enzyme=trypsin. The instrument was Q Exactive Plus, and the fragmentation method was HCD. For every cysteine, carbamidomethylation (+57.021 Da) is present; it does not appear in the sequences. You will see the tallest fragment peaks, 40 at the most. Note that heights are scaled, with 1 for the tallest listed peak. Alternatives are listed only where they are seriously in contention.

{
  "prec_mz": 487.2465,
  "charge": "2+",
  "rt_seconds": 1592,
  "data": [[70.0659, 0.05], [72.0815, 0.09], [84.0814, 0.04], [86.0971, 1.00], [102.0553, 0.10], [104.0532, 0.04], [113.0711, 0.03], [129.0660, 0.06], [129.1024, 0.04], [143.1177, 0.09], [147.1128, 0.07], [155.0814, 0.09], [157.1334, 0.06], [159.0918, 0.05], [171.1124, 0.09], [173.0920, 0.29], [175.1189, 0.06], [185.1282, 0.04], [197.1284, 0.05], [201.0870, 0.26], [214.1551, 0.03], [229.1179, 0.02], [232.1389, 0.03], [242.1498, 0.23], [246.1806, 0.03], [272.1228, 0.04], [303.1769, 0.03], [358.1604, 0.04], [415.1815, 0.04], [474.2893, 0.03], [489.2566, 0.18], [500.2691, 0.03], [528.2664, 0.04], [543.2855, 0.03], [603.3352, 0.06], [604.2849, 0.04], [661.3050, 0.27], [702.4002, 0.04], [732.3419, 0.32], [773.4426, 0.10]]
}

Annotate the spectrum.
175.1189 -> y1; 232.1389 -> y2; 303.1769 -> y3; 489.2566 -> y4; 604.2849 -> y5; 661.3050 -> y6; 732.3419 -> y7; 129.0660 -> b2; 242.1498 -> b3; 358.1604 -> y7-NH3(2+); 214.1551 -> a3; 143.1177 -> int. GL-CO; 157.1334 -> int. LA-CO; 171.1124 -> int. GL; 185.1282 -> int. LA; 86.0971 -> Imm-L/I; 159.0918 -> Imm-W

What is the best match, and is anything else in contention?
1) AGLAGDWAGR, probability 99%
Looks chimeric with: AEAVEDLVK, charge 2, m/z 487.26; its peaks: 147.1128 -> y1; 201.0870 -> b2; 246.1806 -> y2; 272.1228 -> b3; 474.2893 -> y4; 603.3352 -> y5; 702.4002 -> y6; 773.4426 -> y7